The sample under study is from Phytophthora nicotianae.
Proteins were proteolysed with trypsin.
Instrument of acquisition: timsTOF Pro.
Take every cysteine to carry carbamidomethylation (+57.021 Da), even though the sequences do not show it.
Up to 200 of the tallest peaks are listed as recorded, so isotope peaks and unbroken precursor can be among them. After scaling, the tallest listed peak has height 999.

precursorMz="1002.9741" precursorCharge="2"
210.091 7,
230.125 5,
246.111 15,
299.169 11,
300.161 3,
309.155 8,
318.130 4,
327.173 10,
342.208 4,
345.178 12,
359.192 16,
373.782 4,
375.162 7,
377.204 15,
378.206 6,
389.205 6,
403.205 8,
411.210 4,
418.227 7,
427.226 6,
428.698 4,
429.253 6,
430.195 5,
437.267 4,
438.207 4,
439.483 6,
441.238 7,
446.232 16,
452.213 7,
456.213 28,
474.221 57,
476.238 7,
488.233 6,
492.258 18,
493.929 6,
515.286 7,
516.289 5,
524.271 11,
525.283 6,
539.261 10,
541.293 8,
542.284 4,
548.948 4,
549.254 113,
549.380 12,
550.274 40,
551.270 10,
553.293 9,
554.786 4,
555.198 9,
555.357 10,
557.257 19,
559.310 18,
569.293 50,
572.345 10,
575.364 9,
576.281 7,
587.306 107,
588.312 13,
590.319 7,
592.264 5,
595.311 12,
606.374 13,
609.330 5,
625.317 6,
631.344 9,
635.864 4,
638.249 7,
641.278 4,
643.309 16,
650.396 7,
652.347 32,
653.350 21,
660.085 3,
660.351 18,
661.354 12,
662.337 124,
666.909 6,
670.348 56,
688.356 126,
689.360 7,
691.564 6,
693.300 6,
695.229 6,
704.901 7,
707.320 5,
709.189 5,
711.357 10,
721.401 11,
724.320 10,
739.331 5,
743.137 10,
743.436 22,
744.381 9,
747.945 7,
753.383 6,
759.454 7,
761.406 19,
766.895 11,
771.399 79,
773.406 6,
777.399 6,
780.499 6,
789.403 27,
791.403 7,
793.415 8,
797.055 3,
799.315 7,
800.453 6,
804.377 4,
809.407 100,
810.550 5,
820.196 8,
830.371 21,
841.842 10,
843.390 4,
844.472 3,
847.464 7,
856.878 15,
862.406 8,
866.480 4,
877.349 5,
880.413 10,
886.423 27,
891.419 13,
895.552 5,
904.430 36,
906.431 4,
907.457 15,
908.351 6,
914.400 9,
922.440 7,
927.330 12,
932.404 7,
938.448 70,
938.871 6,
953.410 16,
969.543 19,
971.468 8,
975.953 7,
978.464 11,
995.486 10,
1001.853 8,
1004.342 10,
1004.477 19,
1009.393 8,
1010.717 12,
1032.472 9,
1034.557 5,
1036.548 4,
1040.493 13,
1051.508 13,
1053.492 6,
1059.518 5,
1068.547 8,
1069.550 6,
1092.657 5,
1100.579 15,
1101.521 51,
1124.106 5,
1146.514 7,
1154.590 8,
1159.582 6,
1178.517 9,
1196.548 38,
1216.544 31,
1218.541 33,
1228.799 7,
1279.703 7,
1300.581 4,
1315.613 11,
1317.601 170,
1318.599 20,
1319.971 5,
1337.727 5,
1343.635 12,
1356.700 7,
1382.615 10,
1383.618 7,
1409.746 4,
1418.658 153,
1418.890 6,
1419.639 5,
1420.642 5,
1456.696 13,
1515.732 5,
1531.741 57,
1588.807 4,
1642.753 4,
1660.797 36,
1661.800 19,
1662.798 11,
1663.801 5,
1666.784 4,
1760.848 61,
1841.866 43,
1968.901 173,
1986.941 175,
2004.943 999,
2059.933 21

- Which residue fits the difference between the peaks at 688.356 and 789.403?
  Between the peaks lies a gap of 101.047, matching threonine (T), for which the residue mass is 101.048.

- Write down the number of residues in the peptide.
  Its length is 18 residues.

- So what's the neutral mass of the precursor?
  2003.934 Da, which is the difference m/z − 1.00728 multiplied by 2.

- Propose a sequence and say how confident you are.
  1) GSTVELTTDYEFLGDETK	99%

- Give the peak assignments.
  377.204 (y(3)) | 549.254 (y(5)) | 662.337 (y(6)) | 809.407 (y(7)) | 938.448 (y(8)) | 1101.521 (y(9)) | 551.270 (y(9) 2+) | 1216.544 (y(10)) | 1317.601 (y(11)) | 1418.658 (y(12)) | 1531.741 (y(13)) | 880.413 (y(15) 2+) | 246.111 (b(3)) | 345.178 (b(4)) | 474.221 (b(5)) | 587.306 (b(6)) | 688.356 (b(7)) | 789.403 (b(8)) | 904.430 (b(9)) | 1196.548 (b(11)) | 1456.696 (b(13)) | 359.192 (y(3)-H2O) | 791.403 (y(7)-H2O) | 1300.581 (y(11)-NH3) | 1642.753 (y(14)-H2O) | 922.440 (y(16)-NH3 2+) | 327.173 (b(4)-H2O) | 456.213 (b(5)-H2O) | 569.293 (b(6)-H2O) | 670.348 (b(7)-H2O) | 771.399 (b(8)-H2O) | 886.423 (b(9)-H2O) | 1178.517 (b(11)-H2O) | 559.310 (a(6)) | 761.406 (a(8)) | 2004.943 (p) | 318.130 (TTD internal) | 378.206 (y(3) isotope) | 588.312 (b(6) isotope) | 689.360 (b(7) isotope) | 1318.599 (y(11) isotope)

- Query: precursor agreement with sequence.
  The computed m/z is 1002.9678; the error is therefore +6.2 ppm.

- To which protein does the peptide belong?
  Pyruvate kinase (L915_13434, W2GFJ7), residues 113 to 130; number of other genes with the same peptide: 1.

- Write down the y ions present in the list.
  y3, y5, y6, y7, y8, y9, y10, y11, y12, y13 and y15.